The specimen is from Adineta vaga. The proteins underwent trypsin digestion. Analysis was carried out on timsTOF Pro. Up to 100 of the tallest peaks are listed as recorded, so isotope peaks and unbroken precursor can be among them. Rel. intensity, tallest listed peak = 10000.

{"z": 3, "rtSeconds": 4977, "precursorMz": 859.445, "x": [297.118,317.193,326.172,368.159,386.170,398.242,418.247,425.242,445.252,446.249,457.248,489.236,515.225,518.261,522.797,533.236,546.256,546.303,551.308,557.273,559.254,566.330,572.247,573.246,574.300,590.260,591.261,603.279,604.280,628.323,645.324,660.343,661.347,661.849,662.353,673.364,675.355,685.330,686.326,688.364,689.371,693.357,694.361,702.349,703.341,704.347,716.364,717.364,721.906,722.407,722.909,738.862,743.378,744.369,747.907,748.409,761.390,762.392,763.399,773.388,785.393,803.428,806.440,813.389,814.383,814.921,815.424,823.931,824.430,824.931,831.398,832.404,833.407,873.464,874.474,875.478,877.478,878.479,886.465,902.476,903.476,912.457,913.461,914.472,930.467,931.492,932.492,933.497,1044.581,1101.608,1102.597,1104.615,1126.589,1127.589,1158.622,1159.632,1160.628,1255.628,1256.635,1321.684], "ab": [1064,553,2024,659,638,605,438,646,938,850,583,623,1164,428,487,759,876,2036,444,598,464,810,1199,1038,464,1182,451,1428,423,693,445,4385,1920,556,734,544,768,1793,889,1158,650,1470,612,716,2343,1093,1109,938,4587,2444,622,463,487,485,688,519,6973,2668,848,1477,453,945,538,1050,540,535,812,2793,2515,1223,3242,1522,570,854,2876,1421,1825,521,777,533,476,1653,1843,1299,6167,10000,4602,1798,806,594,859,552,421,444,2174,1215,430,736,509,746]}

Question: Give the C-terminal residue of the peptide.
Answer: Arginine [R].

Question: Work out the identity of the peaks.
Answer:
* 317.193 = y3 +AAR
* 445.252 = y4 +Q
* 546.303 = y5 +T
* 660.343 = y6 +N
* 761.390 = y7 +T
* 874.474 = y8 +L
* 931.492 = y9 +G
* 1044.581 = y10 +L
* 522.797 = y10++
* 1101.608 = y11 +G
* 551.308 = y11++
* 1158.622 = y12 +G
* 1321.684 = y13 +Y
* 823.931 = y16++ +PVE
* 873.464 = y17++ +V
* 386.170 = b4
* 533.236 = b5 +F
* 590.260 = b6 +G
* 703.341 = b7 +I
* 831.398 = b8 +Q
* 930.467 = b9 +V
* 1126.589 = b11 +PV
* 1255.628 = b12 +E
* 743.378 = y7-H2O
* 744.369 = y7-NH3
* 457.248 = y9-H2O++
* 814.921 = y16-H2O++
* 297.118 = b3-H2O
* 368.159 = b4-H2O
* 515.225 = b5-H2O
* 572.247 = b6-H2O
* 685.330 = b7-H2O
* 813.389 = b8-H2O
* 912.457 = b9-H2O
* 902.476 = a9
* 326.172 = int PVE
* 398.242 = int GIQV
* 425.242 = int VPVE
* 489.236 = int PVEY
* 546.256 = int PVEYG
* 603.279 = int PVEYGG
* 591.261 = b6 isotope
* 604.280 = int PVEYGG isotope
* 661.347 = y6 isotope
* 662.353 = y6 2nd isotope
* 704.347 = b7 isotope
* 762.392 = y7 isotope
* 763.399 = y7 2nd isotope
* 815.424 = y16-H2O++ isotope
* 824.430 = y16++ isotope
* 824.931 = y16++ 2nd isotope
* 832.404 = b8 isotope
* 833.407 = b8 2nd isotope
* 875.478 = y8 isotope
* 903.476 = a9 isotope
* 913.461 = b9-H2O isotope
* 914.472 = b9-H2O 2nd isotope
* 932.492 = y9 isotope
* 933.497 = y9 2nd isotope
* 1127.589 = b11 isotope
* 1159.632 = y12 isotope
* 1160.628 = y12 2nd isotope
* 1256.635 = b12 isotope

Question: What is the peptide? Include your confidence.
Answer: EQGAFGIQVPVEYGGLGLTNTQAAR, probability 99%

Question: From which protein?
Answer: Very long-chain specific acyl-CoA dehydrogenase, mitochondrial (XAT740_LOCUS51344, A0A816CXT5, Adineta ricciae), residues 588 to 612; the same sequence is also encoded elsewhere (other genes: 2).